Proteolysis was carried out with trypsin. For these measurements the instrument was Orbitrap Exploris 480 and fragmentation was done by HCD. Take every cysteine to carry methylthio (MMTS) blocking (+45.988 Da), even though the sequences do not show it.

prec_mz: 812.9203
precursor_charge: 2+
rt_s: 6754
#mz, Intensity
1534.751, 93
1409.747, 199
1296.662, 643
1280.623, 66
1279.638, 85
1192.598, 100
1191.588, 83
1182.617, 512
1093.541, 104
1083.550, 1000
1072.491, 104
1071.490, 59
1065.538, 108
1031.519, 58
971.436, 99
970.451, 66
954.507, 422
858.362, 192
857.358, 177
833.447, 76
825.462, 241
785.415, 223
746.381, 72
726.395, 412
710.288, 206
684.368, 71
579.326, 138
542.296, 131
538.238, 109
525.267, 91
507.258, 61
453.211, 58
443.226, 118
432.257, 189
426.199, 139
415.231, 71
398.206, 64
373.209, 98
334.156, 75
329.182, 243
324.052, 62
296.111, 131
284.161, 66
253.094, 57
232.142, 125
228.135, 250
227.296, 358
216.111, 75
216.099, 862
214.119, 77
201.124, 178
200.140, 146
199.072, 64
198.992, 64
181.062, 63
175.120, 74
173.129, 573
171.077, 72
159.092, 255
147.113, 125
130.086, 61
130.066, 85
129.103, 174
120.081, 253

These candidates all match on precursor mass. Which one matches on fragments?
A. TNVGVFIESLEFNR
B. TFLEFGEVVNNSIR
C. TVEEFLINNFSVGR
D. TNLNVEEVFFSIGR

Selected: D, TNLNVEEVFFSIGR. Per candidate, the matched b and y ions number 3 for A, 1 for B, 3 for C and 16 for D.

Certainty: very high, 99%
Peaks accounted for:
m/z 120.081: immonium F
m/z 173.129: SI-CO internal
m/z 175.120: y1+
m/z 199.072: b2-NH3+
m/z 200.140: NL-CO internal
m/z 201.124: SI internal
m/z 214.119: NV internal
m/z 216.099: b2+
m/z 228.135: NL internal
m/z 232.142: y2+
m/z 329.182: b3+
m/z 415.231: y4-NH3+
m/z 426.199: b4-NH3+
m/z 432.257: y4+
m/z 443.226: b4+
m/z 525.267: b5-NH3+
m/z 542.296: b5+
m/z 579.326: y5+
m/z 726.395: y6+
m/z 825.462: y7+
m/z 954.507: y8+
m/z 1065.538: y9-H2O+
m/z 1083.550: y9+
m/z 1182.617: y10+
m/z 1279.638: y11-NH3+
m/z 1280.623: b11+
m/z 1296.662: y11+
m/z 1409.747: y12+